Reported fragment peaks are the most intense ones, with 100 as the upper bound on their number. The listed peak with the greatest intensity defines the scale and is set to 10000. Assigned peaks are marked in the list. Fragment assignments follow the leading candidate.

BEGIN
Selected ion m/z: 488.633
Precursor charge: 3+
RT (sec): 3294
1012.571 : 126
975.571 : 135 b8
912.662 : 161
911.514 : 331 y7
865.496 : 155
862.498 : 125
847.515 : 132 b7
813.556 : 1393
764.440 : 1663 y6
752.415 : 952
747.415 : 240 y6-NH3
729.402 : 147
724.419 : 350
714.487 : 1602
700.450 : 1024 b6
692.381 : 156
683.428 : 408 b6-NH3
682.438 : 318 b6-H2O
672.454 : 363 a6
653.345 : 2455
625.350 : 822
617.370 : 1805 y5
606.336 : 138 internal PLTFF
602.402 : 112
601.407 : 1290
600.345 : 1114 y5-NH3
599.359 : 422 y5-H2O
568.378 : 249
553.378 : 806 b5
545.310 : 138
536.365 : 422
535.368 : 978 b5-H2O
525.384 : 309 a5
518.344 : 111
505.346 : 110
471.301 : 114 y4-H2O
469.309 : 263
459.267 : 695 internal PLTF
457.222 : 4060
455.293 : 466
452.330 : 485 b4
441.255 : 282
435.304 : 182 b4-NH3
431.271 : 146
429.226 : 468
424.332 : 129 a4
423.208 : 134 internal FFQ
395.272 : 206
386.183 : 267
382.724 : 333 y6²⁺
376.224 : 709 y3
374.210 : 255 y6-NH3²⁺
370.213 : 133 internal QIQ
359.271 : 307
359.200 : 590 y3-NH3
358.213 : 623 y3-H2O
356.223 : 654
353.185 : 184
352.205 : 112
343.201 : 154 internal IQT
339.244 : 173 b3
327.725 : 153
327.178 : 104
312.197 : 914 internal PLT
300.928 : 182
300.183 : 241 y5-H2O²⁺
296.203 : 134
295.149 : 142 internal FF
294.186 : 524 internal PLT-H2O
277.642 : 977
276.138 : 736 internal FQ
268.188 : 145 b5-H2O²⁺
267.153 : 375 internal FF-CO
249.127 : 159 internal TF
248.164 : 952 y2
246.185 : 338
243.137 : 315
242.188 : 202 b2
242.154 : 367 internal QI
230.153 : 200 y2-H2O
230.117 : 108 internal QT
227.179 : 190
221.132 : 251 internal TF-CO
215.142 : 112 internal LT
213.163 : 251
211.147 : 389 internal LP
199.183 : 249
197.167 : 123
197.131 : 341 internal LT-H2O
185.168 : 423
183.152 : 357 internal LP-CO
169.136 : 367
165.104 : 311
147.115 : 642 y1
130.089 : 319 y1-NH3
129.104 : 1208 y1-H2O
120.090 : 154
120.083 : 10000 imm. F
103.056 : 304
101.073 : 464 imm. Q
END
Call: KLPLTFFQIQTK - 0.99
Protein: Proline--tRNA ligase (proS, A0A1D2LKE3); Residues: 127-138; Organism: Brochothrix thermosphacta; Observed mass: 1462.877 Da
Further peaks fit a co-eluting peptide: RGDGAPVVIIELVK (3+), giving y2 246.185, y3 359.271, b4 386.183, b5 457.222, b7 653.345, y6 714.487, b8 752.415, y7 813.556, b9 865.496

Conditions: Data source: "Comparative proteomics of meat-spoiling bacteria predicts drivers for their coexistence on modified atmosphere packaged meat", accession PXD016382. Sample conditions: material: bacterial cells; medium: meat simulation medium; time: exponential growth phase. Proteolysis: trypsin. Fragmentation was carried out by HCD, with Q Exactive HF-X as the instrument.